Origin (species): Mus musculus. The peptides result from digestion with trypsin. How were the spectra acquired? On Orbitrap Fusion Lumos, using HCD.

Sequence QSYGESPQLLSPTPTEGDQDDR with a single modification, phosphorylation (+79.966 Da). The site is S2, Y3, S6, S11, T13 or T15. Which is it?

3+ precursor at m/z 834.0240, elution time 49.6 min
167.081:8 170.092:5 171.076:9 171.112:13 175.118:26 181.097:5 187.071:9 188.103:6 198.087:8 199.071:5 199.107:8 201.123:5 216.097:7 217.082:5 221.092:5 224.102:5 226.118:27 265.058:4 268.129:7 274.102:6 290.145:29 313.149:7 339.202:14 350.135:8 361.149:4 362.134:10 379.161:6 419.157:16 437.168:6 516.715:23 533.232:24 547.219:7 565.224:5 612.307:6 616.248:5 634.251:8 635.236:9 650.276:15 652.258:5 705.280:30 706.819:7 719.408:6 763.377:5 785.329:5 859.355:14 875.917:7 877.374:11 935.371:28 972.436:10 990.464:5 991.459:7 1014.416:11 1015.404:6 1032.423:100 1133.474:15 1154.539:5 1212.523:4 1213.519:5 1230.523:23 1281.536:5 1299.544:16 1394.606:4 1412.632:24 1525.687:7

With the modification on S11 there is a fit to y10 at 1133.474 and y11 at 1230.523; with it on T13 there is not. Take y8 at 935.371, y9 at 1032.423 and y11 at 1230.523: this evidence fits S11 and not T15. The evidence from b6 at 652.258 and b8 at 877.374 fits S11 and not S6. Position of the modification: S11. Written out: QSYGESPQLLS[+79.9663]PTPTEGDQDDR.

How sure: 0.99
Matched peaks: {"175.118": "y1 +R", "290.145": "y2 +D", "533.232": "y4 +QD", "705.280": "y6 +GD", "935.371": "y8 +TE", "1032.423": "y9 +P", "516.715": "y9^2+", "1133.474": "y10 +T", "1230.523": "y11 +P", "216.097": "b2 +QS", "379.161": "b3 +Y", "565.224": "b5 +GE", "652.258": "b6 +S", "877.374": "b8 +PQ", "1014.416": "y9-H2O", "1015.404": "y9-NH3", "1212.523": "y11-H2O", "1299.544": "y12-H3PO4", "650.276": "y12-H3PO4^2+", "1412.632": "y13-H3PO4", "706.819": "y13-H3PO4^2+", "875.917": "y16-H3PO4^2+", "198.087": "b2-H2O", "199.071": "b2-NH3", "361.149": "b3-H2O", "362.134": "b3-NH3", "419.157": "b4-NH3", "547.219": "b5-H2O", "634.251": "b6-H2O", "635.236": "b6-NH3", "859.355": "b8-H2O", "972.436": "b9-H2O", "188.103": "a2", "171.112": "internal PT-CO", "181.097": "internal PT-H2O", "187.071": "internal GE", "199.107": "internal PT", "217.082": "internal ES", "221.092": "internal YG", "226.118": "internal PQ", "265.058": "internal S[+79.9663]P", "274.102": "internal GES", "313.149": "internal SPQ", "339.202": "internal PQL", "350.135": "internal YGE", "437.168": "internal SYGE", "1213.519": "y11-H2O isotope"}